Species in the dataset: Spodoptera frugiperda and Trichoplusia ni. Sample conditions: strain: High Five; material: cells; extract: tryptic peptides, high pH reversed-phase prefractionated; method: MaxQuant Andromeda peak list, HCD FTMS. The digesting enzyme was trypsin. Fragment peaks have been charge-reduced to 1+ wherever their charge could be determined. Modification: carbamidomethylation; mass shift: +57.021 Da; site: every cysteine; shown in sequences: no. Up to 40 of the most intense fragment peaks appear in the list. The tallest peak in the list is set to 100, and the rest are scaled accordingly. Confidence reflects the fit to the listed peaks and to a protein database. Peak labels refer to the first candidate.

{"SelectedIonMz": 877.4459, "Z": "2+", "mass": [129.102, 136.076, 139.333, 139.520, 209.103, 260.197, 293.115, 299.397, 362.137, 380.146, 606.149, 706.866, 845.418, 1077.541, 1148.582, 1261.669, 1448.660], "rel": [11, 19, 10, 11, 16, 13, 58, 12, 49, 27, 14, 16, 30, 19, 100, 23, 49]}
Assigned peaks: 129.102 -> y1-18; 136.076 -> immonium Y; 260.197 -> y2; 293.115 -> b2; 362.137 -> b3-18; 380.146 -> b3; 1077.541 -> y10; 1148.582 -> y11; 1261.669 -> y12
Proposed sequence: YESLIANSSAEETVLK
Confidence in the match: good, 90%
Mods: none | Formula: C76H124N18O29 | Calculated monoisotopic mass: 1752.8782 Da | Explained intensity: 67% | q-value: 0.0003 | Source protein: CAP-Gly domain-containing linker protein 1-like isoform X1 (LOC113491690, A0A7E5V8H7) | Taxon: Trichoplusia ni | Precursor neutral mass: 1752.877 Da | Order not fixed by the main ion series: Y1-E2, N7-V14, L15-K16